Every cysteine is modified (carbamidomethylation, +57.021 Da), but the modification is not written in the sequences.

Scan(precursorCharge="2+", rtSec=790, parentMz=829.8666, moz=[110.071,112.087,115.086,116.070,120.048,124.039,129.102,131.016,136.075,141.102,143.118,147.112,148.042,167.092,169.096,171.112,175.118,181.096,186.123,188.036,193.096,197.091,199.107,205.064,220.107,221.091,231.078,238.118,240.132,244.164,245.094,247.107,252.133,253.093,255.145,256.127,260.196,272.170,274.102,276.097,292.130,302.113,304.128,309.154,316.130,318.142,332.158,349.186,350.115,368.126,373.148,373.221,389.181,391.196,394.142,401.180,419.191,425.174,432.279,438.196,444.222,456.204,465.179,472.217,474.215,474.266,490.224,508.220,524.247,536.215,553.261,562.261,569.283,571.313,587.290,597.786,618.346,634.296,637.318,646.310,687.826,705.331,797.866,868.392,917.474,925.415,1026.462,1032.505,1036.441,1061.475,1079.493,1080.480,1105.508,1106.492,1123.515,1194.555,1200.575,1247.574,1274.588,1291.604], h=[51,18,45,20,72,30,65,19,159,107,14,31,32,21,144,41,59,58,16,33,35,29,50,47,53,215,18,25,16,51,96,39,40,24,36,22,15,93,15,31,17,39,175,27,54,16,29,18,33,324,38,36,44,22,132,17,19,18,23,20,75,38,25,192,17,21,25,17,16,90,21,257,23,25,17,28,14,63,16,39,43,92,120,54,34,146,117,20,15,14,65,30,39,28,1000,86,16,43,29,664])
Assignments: {"175.118": "y1 +R", "272.170": "y2 +P", "373.221": "y3 +T", "474.266": "y4 +T", "634.296": "y5 +C", "705.331": "y6 +A", "868.392": "y7 +Y", "925.415": "y8 +G", "1026.462": "y9 +T", "1123.515": "y10 +P", "562.261": "y10^2+", "1194.555": "y11 +A", "597.786": "y11^2+", "1291.604": "y12 +P", "646.310": "y12^2+", "221.091": "b2 +YG", "368.126": "b3 +M[+15.9949]", "465.179": "b4 +P", "536.215": "b5 +A", "255.145": "y2-NH3", "1105.508": "y10-H2O", "1106.492": "y10-NH3", "553.261": "y10-H2O^2+", "1274.588": "y12-NH3", "304.128": "b3-CH4SO", "350.115": "b3-H2O", "401.180": "b4-CH4SO", "472.217": "b5-CH4SO", "193.096": "a2", "508.220": "a5", "797.866": "precursor-CH4SO^2+", "141.102": "int(PA-CO)", "169.096": "int(PA)", "171.112": "int(PT-CO)", "181.096": "int(PT-H2O)", "199.107": "int(PT)", "205.064": "int(GM[+15.9949])", "238.118": "int(PTG-H2O)", "245.094": "int(M[+15.9949]P)", "256.127": "int(PTG)", "292.130": "int(GYA)", "316.130": "int(M[+15.9949]PA)", "419.191": "int(PTGY)", "490.224": "int(PTGYA)", "112.087": "immonium R-NH3", "136.075": "immonium Y"}
Best match: YGM[+15.9949]PAPTGYACTTPR
Match probability: 0.99
Alternative assignments: none found
Calculated mass: 1657.7229 Da; Explained intensity: 74%; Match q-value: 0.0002; Precursor neutral mass: 1657.719 Da

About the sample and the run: Cleavage enzyme: trypsin. These are HCD spectra acquired on Q Exactive HF.